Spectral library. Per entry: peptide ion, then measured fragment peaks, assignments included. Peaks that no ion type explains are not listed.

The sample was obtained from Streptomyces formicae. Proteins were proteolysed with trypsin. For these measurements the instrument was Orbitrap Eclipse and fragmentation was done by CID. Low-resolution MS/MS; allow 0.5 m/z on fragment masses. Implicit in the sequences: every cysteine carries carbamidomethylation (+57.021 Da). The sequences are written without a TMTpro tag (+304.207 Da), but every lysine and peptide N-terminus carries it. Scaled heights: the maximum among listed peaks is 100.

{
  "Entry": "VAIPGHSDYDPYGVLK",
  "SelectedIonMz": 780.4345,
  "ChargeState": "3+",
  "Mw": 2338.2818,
  "data": [[440.3, 5, "b6 2+"], [451.3, 12, "y1"], [475.3, 4, "b2"], [483.8, 4, "b7 2+"], [491.3, 9, "y6 2+"], [541.4, 13, "b8 2+"], [564.4, 29, "y2"], [588.5, 24, "b3"], [623.0, 13, "b9 2+"], [663.5, 6, "y3"], [671.3, 10, "b10-H2O 2+"], [680.4, 100, "b10 2+"], [720.5, 14, "y4"], [742.4, 4, "b5"], [810.3, 11, "b12 2+"], [838.9, 9, "b13 2+"], [876.4, 6, "y13 2+"], [888.4, 22, "b14 2+"], [945.0, 12, "b15 2+"], [980.6, 72, "y6"], [981.6, 20, "y6 13C"], [1095.6, 11, "y7"], [1359.7, 9, "b10"]]
}
Reliability: 99%

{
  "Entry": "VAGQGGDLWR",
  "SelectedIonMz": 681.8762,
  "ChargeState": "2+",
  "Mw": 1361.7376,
  "data": [[344.1, 6, "y2-NH3"], [376.2, 10, "a1"], [404.3, 38, "b1"], [474.2, 100, "y3"], [475.3, 28, "b2"], [660.4, 14, "b4"], [672.9, 37, "prec-H2O 2+"], [888.4, 23, "y8"], [889.4, 97, "b7"], [890.5, 13, "b7 13C"], [959.4, 53, "y9"], [960.5, 8, "y9 13C"], [1002.5, 31, "b8"], [1188.6, 18, "b9"], [1189.5, 6, "b9 13C"]]
}
Reliability: 99%

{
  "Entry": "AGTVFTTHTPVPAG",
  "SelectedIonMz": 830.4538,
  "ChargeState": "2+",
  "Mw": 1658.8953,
  "data": [[244.1, 4, "y3"], [376.2, 4, "b1"], [440.2, 4, "y5"], [541.3, 3, "y6"], [610.8, 26, "b9 2+"], [699.9, 17, "b11-H2O 2+"], [708.9, 100, "b11 2+"], [780.5, 3, "b5"], [792.9, 11, "b13 2+"], [821.5, 47, "prec-H2O 2+"], [982.6, 4, "b7"], [1119.6, 8, "b8"], [1220.6, 31, "b9"], [1416.7, 6, "b11"]]
}
Reliability: 99%

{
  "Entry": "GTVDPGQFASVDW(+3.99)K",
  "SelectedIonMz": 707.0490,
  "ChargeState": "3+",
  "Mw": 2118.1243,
  "data": [[451.3, 100, "y1"], [554.2, 48, "b8 2+"], [562.3, 26, "b3"], [589.8, 69, "b9 2+"], [623.8, 34, "b10-H2O 2+"], [641.3, 44, "y2"], [659.4, 38, "b4-H2O"], [677.3, 41, "b4"], [678.4, 17, "b4 13C"], [756.4, 89, "y3"], [757.4, 36, "y3 13C"], [803.5, 90, "a6"], [835.2, 19, "b13 2+"], [942.5, 28, "y5"], [943.5, 15, "y5 13C"], [959.5, 24, "b7"]]
}
Reliability: 90%

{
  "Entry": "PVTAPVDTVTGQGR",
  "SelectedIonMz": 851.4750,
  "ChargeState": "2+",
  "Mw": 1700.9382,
  "data": [[473.4, 8, "a2"], [501.3, 16, "b2"], [518.3, 5, "y5"], [584.3, 6, "b3-H2O"], [602.3, 34, "b3"], [645.5, 7, "a4"], [655.3, 10, "b4-H2O"], [673.4, 52, "b4"], [718.4, 100, "y7"], [833.4, 16, "y8"], [842.4, 13, "prec-H2O 2+"], [984.5, 66, "b7"], [985.4, 5, "b7 13C"], [1029.5, 86, "y10"], [1030.5, 9, "y10 13C"], [1100.6, 39, "y11"], [1184.6, 12, "b9"], [1201.6, 45, "y12"], [1202.6, 9, "y12 13C"], [1285.7, 8, "b10"], [1300.6, 8, "y13"]]
}
Reliability: 99%